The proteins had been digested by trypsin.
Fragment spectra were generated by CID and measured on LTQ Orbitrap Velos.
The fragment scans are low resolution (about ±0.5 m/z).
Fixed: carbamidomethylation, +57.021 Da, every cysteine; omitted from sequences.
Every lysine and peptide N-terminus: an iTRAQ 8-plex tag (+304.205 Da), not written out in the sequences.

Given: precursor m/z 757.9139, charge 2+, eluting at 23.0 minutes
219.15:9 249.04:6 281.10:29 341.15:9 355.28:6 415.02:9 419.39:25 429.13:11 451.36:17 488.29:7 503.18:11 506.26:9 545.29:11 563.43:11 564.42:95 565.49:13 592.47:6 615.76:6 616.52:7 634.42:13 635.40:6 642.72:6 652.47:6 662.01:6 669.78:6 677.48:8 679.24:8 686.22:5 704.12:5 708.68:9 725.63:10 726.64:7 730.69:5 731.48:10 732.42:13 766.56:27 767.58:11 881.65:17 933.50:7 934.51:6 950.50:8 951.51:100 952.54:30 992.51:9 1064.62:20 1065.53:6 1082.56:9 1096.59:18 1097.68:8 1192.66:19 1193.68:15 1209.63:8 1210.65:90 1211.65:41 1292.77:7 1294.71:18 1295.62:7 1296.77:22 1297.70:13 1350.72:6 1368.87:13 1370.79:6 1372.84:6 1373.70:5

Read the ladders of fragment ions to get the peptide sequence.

Taking the precursor at m/z 757.9139 with its charge of 2+, we get a neutral mass of 1513.813 Da.

y series, read from the C-terminus, starting from water plus a proton (19.018):
y1 451.36: +432.34 = K(+304.21)
y2 564.42: +113.06 = L/I
y4 766.56: +202.14 = possibly A + M, or D + S, or T + T
y5 881.65: +115.09 = D
y7 1096.59: +214.94 = possibly N + T, or Q + S
From the end of the y ladder to the whole peptide (MH+): 418.23 = N with the terminal +304.21

b series | from N-terminus | start H+ (1.007):
b1 419.39: +418.38 = N with the terminal +304.21
b2 506.26: +86.87 = S
b3 634.42: +128.16 = Q
b? 951.51: +317.09 = possibly M + W
b? 1064.62: +113.11 = L/I
Delta (MH+ - H2O - last b): 432.19 = K(+304.21)

Result: NSQD{202.14}LK, incomplete where a mass is shown. Leu and Ile weigh the same, so both are written L.

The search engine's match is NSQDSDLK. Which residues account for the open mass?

Gap 202.14 -> SD (202.059)
The whole peptide comes to 1513.820 Da, against 1513.813 measured.

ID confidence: 99%
Matched peaks: 419.39 is b1+, 451.36 is y1+, 488.29 is b2-H2O+, 506.26 is b2+, 564.42 is y2+, 565.49 is y2+ M+1, 616.52 is b3-H2O+, 634.42 is b3+, 635.40 is b3+ M+1, 731.48 is b4-H2O+, 732.42 is b4-NH3+, 766.56 is y4+, 767.58 is y4+ M+1, 881.65 is y5+, 933.50 is b6-H2O+, 951.51 is b6+, 952.54 is b6+ M+1, 992.51 is y6-NH3+, 1064.62 is b7+, 1065.53 is b7+ M+1, 1096.59 is y7+, 1097.68 is y7+ M+1